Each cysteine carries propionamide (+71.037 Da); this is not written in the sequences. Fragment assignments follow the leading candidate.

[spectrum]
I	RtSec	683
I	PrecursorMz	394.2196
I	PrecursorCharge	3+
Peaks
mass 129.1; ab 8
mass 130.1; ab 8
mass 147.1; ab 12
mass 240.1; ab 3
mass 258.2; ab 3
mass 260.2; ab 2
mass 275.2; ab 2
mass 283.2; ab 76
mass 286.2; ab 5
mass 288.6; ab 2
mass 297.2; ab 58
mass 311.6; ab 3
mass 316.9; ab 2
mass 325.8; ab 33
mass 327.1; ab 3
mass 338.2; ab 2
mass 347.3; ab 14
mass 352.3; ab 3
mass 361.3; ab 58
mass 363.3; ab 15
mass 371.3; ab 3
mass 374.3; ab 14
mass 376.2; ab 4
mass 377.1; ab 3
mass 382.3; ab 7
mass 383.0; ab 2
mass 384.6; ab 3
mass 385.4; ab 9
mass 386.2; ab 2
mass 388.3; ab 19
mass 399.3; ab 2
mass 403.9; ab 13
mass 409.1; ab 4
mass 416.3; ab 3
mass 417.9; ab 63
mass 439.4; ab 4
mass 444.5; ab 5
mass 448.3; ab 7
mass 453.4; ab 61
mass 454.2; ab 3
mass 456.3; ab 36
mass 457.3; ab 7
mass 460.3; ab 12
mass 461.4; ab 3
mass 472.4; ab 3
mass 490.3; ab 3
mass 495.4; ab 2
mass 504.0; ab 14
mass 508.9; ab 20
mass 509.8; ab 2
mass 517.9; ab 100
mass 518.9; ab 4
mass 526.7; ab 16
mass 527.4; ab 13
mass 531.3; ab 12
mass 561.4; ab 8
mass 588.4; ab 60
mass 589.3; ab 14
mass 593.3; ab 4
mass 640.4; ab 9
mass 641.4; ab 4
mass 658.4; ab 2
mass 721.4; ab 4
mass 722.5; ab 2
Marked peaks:
- y1, 147.1
- y3, 347.3
- y4, 460.3
- y5, 531.3
- y6, 588.4
- y7^2, 363.3
- y9^2, 448.3
- b2, 286.2
- b3, 399.3
- b4, 456.3
- b5, 593.3
- b5^2, 297.2
- b6^2, 325.8
- b7, 721.4
- b7^2, 361.3
- b8^2, 417.9
- b9^2, 453.4
- b10^2, 517.9
- y10-H2O^2, 504.0
- b3-NH3, 382.3
- b10-H2O^2, 508.9
- a3, 371.3
- y1-H2O or a1, 129.1
- precursor-H2O^3, 388.3
- b4 M+1, 457.3
- y4 M+1, 461.4
- y6 M+1, 589.3
- b7 M+1, 722.5
Assignment: REIGHGALAEK 99%
PTMs: none | Formula: C50H85N17O16 | Theoretical neutral mass: 1179.6360 Da | Precursor mass error: +0.8 ppm | Share of listed intensity explained: 72% | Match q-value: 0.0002 | Measured neutral mass: 1179.637 Da | Residues the ladder does not order: R1-E2

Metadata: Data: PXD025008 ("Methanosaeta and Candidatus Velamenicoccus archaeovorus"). Sample details: run type: fraction series; organism: Methanosaeta and Candidatus Velamenicoccus archaeovorus (enrichment culture); material: cells; medium: methanogenic medium with limonene as carbon source; extract: 10 000 S pellet (10kS cells); fraction: gel slice 04. Cleavage enzyme: trypsin. Fragmentation: CID; instrument: LTQ Orbitrap Velos. Fragment m/z values are accurate only to about 0.5.